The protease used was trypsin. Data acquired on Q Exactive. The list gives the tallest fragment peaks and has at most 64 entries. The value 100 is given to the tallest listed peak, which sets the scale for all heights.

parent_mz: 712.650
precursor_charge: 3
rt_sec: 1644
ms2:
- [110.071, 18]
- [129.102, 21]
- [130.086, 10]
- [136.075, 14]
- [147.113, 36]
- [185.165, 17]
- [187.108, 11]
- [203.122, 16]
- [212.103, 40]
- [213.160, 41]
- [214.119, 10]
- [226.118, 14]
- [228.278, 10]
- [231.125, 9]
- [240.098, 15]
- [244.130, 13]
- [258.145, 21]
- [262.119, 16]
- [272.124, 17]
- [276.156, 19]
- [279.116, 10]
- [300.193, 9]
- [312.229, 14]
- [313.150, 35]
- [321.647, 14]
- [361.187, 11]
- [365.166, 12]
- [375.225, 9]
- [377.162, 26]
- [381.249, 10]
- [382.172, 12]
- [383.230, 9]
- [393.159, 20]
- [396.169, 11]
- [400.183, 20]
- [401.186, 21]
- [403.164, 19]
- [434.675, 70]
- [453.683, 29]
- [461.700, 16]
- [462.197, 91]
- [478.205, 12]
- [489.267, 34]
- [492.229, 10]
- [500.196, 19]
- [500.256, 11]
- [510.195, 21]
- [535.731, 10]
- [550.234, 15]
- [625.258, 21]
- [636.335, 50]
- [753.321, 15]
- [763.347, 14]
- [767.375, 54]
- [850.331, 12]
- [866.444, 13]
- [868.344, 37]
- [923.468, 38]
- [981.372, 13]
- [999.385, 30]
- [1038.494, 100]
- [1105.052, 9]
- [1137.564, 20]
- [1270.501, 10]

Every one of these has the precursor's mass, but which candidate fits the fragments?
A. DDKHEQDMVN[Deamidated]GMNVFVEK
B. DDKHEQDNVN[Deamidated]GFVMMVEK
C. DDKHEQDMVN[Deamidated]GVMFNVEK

C; DDKHEQDMVN[Deamidated]GVMFNVEK.

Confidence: 99%
Fragment annotation: 1038.49: y9; 434.68: b7^2; 767.38: y6; 636.34: y5; 923.47: y8; 868.34: b7; 147.11: y1; 489.27: y4; 999.39: b8; 377.16: b6^2; 510.20: int. HEQD; 129.10: y1-H2O; 258.15: y2-H2O; 625.26: b5; 1137.56: y10; 393.16: int. MFN; 500.20: b8^2; 403.16: int. MVN[Deamidated]G; 276.16: y2; 110.07: imm H; 272.12: int. VN[Deamidated]G; 262.12: int. FN; 240.10: b4-NH3^2; 753.32: b6; 981.37: b8-H2O; 244.13: int. DK; 866.44: y7; 478.21: b4-H2O; 850.33: b7-H2O; 361.19: int. FNV; 279.12: int. MF; 214.12: int. NV; 1270.50: b11; 492.23: int. VMFN; 130.09: y1-NH3; 375.23: y3